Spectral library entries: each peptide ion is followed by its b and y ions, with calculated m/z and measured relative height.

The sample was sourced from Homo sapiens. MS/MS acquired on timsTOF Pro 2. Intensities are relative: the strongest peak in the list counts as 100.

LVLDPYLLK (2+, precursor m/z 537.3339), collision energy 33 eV
213.160 40 b2
260.197 19 y2
373.281 22 y3
536.344 14 y4
633.397 100 y5
701.387 7 b6
748.424 31 y6
861.508 40 y7
960.576 19 y8

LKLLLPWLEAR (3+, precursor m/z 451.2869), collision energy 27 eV
246.156 13 y2
355.270 29 b3
375.199 30 y3
386.211 37 y6++
468.354 13 b4
488.283 100 y4
581.438 27 b5
674.362 67 y5
678.491 13 b6
771.415 50 y6

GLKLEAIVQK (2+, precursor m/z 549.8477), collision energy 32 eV
275.171 89 y2
299.208 24 b3
374.240 60 y3
412.292 25 b4
487.324 49 y4
541.334 32 b5
558.361 60 y5
612.372 38 b6
687.404 100 y6
725.456 42 b7
800.488 11 y7
824.524 45 b8
928.583 24 y8

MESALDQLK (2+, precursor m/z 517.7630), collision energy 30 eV
260.197 47 y2
261.090 100 b2
348.122 14 b3
388.255 97 y3
503.282 31 y4
616.366 34 y5
687.404 58 y6
774.436 80 y7
903.478 20 y8

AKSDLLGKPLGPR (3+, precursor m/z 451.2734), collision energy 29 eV
270.169 42 y5++
287.171 23 b3
329.193 49 y3
442.277 51 y4
539.330 85 y5
540.824 100 b11++
667.425 37 y6
685.388 27 b7
724.446 40 y7
837.531 10 y8

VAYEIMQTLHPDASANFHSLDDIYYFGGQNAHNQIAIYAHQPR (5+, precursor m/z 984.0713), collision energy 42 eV
537.289 88 y4
576.303 100 b5
608.326 75 y5
724.381 70 y12++
771.390 92 y6
909.461 53 y16++
936.450 17 b8
937.972 53 y17++
1093.038 42 y19++
1174.570 28 y20++
1231.112 60 y21++
1285.105 63 b23++
1288.625 23 y22++
1310.696 18 y11
1346.139 18 y23++
1398.672 17 b12

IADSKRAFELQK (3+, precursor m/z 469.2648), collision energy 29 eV
258.145 75 b5++
275.171 37 y2
388.255 89 y3
445.248 52 b8++
509.769 65 b9++
510.303 34 y8++
517.298 37 y4
553.819 100 y9++
566.311 76 b10++
611.333 79 y10++
646.852 28 y11++
664.366 58 y5
891.505 55 y7
1018.532 23 b9

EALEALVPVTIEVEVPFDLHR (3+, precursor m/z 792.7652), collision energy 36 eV
201.087 35 b2
312.178 19 y2
314.171 68 b3
344.182 35 y5++
392.709 20 y6++
425.262 35 y3
443.214 35 b4
514.251 47 b5
540.289 43 y4
556.298 28 y9++
627.335 37 b6
687.357 7 y5
726.403 56 b7
777.420 27 y13++
784.410 100 y6
823.456 14 b8
825.946 32 y14++
875.480 55 y15++
883.478 33 y7
932.022 34 y16++
967.541 29 y17++
1012.521 50 y8
1032.062 42 y18++
1088.604 24 y19++
1111.589 9 y9
1240.632 21 y10
1265.699 15 b12
1353.716 8 y11
1454.764 16 y12
1650.885 29 y14

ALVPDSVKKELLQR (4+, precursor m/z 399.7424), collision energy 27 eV
416.262 38 y3
529.346 100 y4
550.843 79 y9++
608.356 44 y10++
658.388 40 y5
786.483 62 y6
914.578 33 y7
1100.679 21 y9

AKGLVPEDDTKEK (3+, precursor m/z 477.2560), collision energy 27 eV
370.245 16 b4
404.250 100 y3
463.235 69 b9++
469.313 38 b5
481.227 75 y8++
505.298 18 y4
615.814 54 y11++
620.325 46 y5
735.352 71 y6
864.395 15 y7
961.447 38 y8

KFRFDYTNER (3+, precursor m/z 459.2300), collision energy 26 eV
347.687 100 b5++
418.204 17 y3
519.252 93 y4
550.760 22 y8++
579.340 42 b4
624.294 76 y9++
682.315 42 y5
797.342 20 y6
944.411 39 y7